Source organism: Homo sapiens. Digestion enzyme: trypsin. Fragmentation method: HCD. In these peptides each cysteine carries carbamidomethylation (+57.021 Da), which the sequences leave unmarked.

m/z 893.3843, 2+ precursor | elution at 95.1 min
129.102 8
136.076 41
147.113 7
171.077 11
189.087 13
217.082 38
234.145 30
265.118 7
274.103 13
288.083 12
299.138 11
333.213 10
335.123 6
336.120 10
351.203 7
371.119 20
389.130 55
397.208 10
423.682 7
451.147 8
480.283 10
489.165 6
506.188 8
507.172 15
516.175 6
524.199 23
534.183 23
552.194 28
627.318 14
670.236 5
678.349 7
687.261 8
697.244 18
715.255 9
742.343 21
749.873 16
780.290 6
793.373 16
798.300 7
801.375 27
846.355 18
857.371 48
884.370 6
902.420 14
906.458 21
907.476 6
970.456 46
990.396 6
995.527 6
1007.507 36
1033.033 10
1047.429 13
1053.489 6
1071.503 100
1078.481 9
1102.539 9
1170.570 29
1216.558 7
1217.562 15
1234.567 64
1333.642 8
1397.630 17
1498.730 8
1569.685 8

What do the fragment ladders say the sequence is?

Given a precursor m/z of 893.3843 and a charge of 2+, the neutral mass equals 1784.754 Da.

y ladder, starting at 19.018 for water plus a proton, read from the C-terminus:
y1 147.113: +128.095 = K
y2 234.145: +87.032 = S
y3 333.213: +99.068 = V
y4 480.283: +147.070 = F
y5 627.318: +147.035 = M(+15.99)
y6 742.343: +115.025 = D
y7 857.371: +115.028 = D
y8 970.456: +113.085 = L/I
y9 1071.503: +101.047 = T
y10 1234.567: +163.064 = Y
y11 1397.630: +163.063 = Y
y13 1569.685: +172.055 = a mass that would fit D + G
The whole peptide (MH+) lies 216.08 above the last y ion, matching a mass that would fit D + T, or E + S

Start at 1.007 (a proton) and follow the b series from the N-terminus:
b2 217.082: +216.075 = a mass that would fit D + T, or E + S
b3 274.103: +57.021 = G
b4 389.130: +115.027 = D
b5 552.194: +163.064 = Y
b6 715.255: +163.061 = Y

What the steps support is {216.075}GDYYTLDDM[Oxidation]FVSK; they leave the rest open. Any L could be I.

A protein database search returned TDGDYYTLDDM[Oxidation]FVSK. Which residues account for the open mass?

216.075 = TD (calculated 216.075)
Whole peptide: calculated 1784.745 Da, measured 1784.754.

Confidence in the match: 0.99
Annotation:
| m/z | ion |
|---|---|
| 129.102 | y_1-H2O |
| 136.076 | immonium Y |
| 147.113 | y_1 |
| 189.087 | a_2 |
| 217.082 | b_2 |
| 234.145 | y_2 |
| 265.118 | internal-YT |
| 274.103 | b_3 |
| 288.083 | internal-DGD |
| 333.213 | y_3 |
| 336.120 | internal-GDY |
| 371.119 | b_4-H2O |
| 389.130 | b_4 |
| 451.147 | internal-DGDY |
| 480.283 | y_4 |
| 524.199 | a_5 |
| 534.183 | b_5-H2O |
| 552.194 | b_5 |
| 627.318 | y_5 |
| 678.349 | y_6-CH4SO |
| 687.261 | a_6 |
| 697.244 | b_6-H2O |
| 715.255 | b_6 |
| 742.343 | y_6 |
| 793.373 | y_7-CH4SO |
| 798.300 | b_7-H2O |
| 857.371 | y_7 |
| 884.370 | parent-H2O(2+) |
| 906.458 | y_8-CH4SO |
| 970.456 | y_8 |
| 1007.507 | y_9-CH4SO |
| 1053.489 | y_9-H2O |
| 1071.503 | y_9 |
| 1170.570 | y_10-CH4SO |
| 1216.558 | y_10-H2O |
| 1234.567 | y_10 |
| 1397.630 | y_11 |
| 1569.685 | y_13 |